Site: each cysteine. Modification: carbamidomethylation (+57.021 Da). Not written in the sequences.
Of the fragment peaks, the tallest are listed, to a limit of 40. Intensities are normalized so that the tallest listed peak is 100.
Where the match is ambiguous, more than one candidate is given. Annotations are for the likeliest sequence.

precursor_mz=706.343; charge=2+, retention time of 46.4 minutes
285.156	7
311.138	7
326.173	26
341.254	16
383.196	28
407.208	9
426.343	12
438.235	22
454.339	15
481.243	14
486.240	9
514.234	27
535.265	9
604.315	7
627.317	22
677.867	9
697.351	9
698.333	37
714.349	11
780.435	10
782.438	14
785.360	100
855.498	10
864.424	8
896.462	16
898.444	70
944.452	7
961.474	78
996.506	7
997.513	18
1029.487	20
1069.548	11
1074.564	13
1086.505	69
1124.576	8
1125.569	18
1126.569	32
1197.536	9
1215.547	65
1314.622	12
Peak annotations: y3+ 407.208, y4+ 535.265, y5+ 698.333, y6+ 785.360, y7+ 898.444, y8+ 1029.487, y9+ 1086.505, y10+ 1215.547, y11+ 1314.622, b3+ 326.173, b4+ 383.196, b5+ 514.234, b6+ 627.317, b7+ 714.349, y10-H2O+ 1197.536, a5+ 486.240
Best hit: PVEGMISYQMTR (very strong)
Modifications: none; Elemental formula: C60H98N16O19S2; Calculated mass: 1410.6636 Da; Share of listed intensity explained: 59%; Bond coverage: 9 of 11

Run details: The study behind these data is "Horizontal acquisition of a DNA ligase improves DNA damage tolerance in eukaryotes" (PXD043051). Organism of origin: Adineta vaga. Recorded for this sample: material: whole animal soluble protein extract. The protease used was trypsin. Acquisition was done on timsTOF Pro.